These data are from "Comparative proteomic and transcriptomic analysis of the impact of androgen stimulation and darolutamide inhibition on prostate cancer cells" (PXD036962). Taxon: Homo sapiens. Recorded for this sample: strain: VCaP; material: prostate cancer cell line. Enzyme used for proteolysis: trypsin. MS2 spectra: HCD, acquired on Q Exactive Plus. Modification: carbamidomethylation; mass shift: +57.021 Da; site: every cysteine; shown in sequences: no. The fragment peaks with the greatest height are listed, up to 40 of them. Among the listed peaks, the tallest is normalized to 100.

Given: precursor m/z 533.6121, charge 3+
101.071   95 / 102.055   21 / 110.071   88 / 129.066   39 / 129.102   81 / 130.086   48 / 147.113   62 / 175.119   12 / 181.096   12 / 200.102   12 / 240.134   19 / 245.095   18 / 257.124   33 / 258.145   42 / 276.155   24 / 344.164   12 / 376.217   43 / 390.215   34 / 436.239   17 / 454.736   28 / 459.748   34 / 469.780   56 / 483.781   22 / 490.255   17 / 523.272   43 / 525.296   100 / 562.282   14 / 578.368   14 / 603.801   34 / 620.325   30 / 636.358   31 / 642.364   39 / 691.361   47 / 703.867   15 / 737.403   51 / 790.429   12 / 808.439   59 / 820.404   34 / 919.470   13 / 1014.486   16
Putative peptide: KPM[+15.9949]VLGHEASGTVEK
Probability correct: 0.99
Runners-up: none close
Mods: oxidation on M3
Formula: C68H115N19O23S
Calculated monoisotopic mass: 1597.8134 Da
Matched intensity: 48%
Cleavages seen: 8 of 14
Source protein: Sorbitol dehydrogenase (SORD, Q00796)
Location: 64-78
Organism: Homo sapiens
Residues whose order the peaks leave open: K1-L5, S10-G11, T12-V13
Identified fragments:
102.06 → imm(E)
110.07 → imm(H)
129.10 → y1-H2O+
130.09 → y1-NH3+
147.11 → y1+
258.15 → y2-H2O+
276.16 → y2+
344.16 → internal-PM[+15.9949]V
390.22 → b7++
454.74 → b8++
490.26 → b9++
562.28 → b11++
578.37 → b6-CH4SO+
603.80 → b12-H2O++
620.33 → y6+
642.36 → b6+
691.36 → y7+
820.40 → y8+
1014.49 → y10+
Likely interfering peptide: GAQATLSSTTK, 2+, precursor 532.78. Ions: b2+ 129.07, b3+ 257.12, y4+ 436.24, y5+ 523.27, y6+ 636.36, y7+ 737.40, y8+ 808.44